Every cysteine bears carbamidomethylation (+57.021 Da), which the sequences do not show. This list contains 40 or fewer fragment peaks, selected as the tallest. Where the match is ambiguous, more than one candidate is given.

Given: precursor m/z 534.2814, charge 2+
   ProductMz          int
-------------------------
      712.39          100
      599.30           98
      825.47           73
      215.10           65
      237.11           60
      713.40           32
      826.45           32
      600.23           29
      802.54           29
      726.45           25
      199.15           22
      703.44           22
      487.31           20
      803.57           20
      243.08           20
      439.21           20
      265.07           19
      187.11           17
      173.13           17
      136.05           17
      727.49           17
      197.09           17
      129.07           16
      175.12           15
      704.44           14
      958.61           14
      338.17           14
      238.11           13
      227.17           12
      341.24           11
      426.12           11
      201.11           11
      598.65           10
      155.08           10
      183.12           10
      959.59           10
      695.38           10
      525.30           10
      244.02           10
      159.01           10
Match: EIIICTYR [0.99]
PTMs: only the fixed ones; Precursor mass error: +0.1 ppm; Intensity explained: 54%; Protein match: Paladin (PALD1, Q9ULE6); Species: Homo sapiens; Observed mass: 1066.548 Da
Fragment ions:
| m/z | ion |
|---|---|
| 136.05 | Imm-Y |
| 175.12 | y_1+ |
| 215.10 | a_2+ |
| 243.08 | b_2+ |
| 338.17 | y_2+ |
| 439.21 | y_3+ |
| 525.30 | p-H2O++ |
| 599.30 | y_4+ |
| 600.23 | y_4+ isotope |
| 695.38 | y_5-NH3+ |
| 712.39 | y_5+ |
| 713.40 | y_5+ isotope |
| 825.47 | y_6+ |
| 826.45 | y_6+ isotope |

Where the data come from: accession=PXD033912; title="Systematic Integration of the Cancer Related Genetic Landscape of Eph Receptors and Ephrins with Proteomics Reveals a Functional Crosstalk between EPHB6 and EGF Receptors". Material from Homo sapiens was analysed. The study builds a network of genetic interactions of Eph receptors and ephrins in cancer and validates it by focusing on EPHB6. Proximity biotinylation (BioID) in HEK293 cells compares EPHB6-BirA*-FLAG bait against a YFP-BirA*-FLAG control to find EPHB6-proximal proteins, such as ErbB family receptors. Mass spectrometer used: Orbitrap Fusion. Low-resolution MS/MS; allow 0.5 m/z on fragment masses.